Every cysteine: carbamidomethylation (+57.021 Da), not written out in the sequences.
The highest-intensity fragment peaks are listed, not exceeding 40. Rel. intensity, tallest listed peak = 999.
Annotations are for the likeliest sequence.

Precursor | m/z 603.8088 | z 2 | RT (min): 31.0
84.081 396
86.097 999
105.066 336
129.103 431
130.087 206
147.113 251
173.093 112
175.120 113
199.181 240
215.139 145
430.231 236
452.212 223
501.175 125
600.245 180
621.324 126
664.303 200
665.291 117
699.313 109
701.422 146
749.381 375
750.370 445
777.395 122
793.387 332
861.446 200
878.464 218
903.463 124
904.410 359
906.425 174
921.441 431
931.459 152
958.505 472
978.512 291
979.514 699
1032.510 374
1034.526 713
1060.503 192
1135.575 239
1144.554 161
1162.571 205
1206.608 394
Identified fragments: 147.11 = y1 | 1135.58 = y10 | 931.46 = b9 | 1060.50 = b10 | 129.10 = y1-H2O | 130.09 = y1-NH3 | 903.46 = a9 | 1032.51 = a10 | 1206.61 = precursor | 84.08 = imm(K-NH3) | 86.10 = imm(L/I)
ID: ASM[+15.9949]ILQAEAEK
Estimated confidence: 40%

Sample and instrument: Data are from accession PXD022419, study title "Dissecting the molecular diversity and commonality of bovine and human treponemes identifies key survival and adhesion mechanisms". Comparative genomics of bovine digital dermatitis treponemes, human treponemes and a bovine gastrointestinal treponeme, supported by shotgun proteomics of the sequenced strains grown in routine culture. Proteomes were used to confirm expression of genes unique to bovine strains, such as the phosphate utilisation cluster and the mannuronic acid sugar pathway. Recorded for this sample: organism: Treponema phagedenis; material: cell pellet. Enzymatic digestion was performed using trypsin. Source instrument: Q Exactive.